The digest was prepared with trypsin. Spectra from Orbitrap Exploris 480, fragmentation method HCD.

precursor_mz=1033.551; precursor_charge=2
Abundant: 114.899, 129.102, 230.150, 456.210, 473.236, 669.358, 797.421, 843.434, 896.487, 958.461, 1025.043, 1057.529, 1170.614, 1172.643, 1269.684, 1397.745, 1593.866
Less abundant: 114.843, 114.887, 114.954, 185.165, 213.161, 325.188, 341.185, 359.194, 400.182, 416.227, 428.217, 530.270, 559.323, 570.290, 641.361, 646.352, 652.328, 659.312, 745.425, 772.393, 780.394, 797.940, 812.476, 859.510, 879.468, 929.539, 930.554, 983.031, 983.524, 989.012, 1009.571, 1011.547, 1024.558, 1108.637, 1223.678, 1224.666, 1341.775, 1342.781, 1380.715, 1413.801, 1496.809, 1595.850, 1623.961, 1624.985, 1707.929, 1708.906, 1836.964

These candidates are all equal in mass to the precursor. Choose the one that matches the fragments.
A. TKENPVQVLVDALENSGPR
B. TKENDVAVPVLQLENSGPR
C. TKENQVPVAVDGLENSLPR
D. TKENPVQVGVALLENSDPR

Answer: A
Matching b and y ions: 24 for A, 12 for B, 11 for C and 15 for D.

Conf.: 99%
Peaks accounted for: 230.150 b(2), 325.188 int PVQ, 341.185 b(3)-18, 359.194 b(3), 416.227 y(4), 428.217 int ALEN, 456.210 b(4)-17, 473.236 b(4), 530.270 y(5), 570.290 b(5), 641.361 a(6), 652.328 b(6)-17, 659.312 y(6), 669.358 b(6), 772.393 y(7), 780.394 b(7)-17, 797.421 b(7), 843.434 y(8), 879.468 b(8)-17, 896.487 b(8), 958.461 y(9), 983.031 y(18)^2+, 1009.571 b(9), 1025.043 p-17^2+, 1057.529 y(10), 1108.637 b(10), 1170.614 y(11), 1223.678 b(11), 1269.684 y(12), 1380.715 y(13)-17, 1397.745 y(13), 1496.809 y(14), 1593.866 y(15), 1836.964 y(17)
Probably mixed in: IVETPLAGIEIAIVSPSLSR/2 at m/z 1033.10, with 213.161 b(2), 559.323 y(5), 646.352 y(6), 745.425 y(7), 929.539 y(9), 1341.775 y(13)